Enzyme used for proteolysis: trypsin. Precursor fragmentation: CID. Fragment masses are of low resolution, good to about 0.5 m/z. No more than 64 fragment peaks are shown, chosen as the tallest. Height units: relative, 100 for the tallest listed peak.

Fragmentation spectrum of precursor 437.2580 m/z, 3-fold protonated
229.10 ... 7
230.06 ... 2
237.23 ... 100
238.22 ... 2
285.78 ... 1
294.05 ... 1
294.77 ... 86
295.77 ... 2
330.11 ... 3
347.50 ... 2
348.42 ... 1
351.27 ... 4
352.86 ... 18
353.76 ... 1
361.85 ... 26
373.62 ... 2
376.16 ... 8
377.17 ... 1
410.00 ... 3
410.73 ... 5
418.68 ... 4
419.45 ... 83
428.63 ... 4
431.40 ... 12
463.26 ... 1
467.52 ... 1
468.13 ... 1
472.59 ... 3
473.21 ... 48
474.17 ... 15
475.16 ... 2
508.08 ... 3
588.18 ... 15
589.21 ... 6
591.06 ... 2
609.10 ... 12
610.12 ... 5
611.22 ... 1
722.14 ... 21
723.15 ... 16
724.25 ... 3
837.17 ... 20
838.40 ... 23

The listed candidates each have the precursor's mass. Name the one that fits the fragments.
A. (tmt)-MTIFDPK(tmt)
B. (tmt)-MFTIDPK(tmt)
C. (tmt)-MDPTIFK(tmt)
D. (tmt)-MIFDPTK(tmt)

(B)

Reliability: very strong
Fragment assignments: 237.23: y2^2+ | 294.77: y3^2+ | 351.27: y4^2+ | 352.86: b4-H2O^2+ | 361.85: b4^2+ | 376.16: y1 | 377.17: y1 isotope | 410.00: b5-H2O^2+ | 419.45: b5^2+ | 431.40: precursor-H2O^3+ | 473.21: y2 | 474.17: y2 isotope | 508.08: b2 | 588.18: y3 | 589.21: y3 isotope | 591.06: b3-H2O | 609.10: b3 | 610.12: b3 isotope | 722.14: b4 | 837.17: b5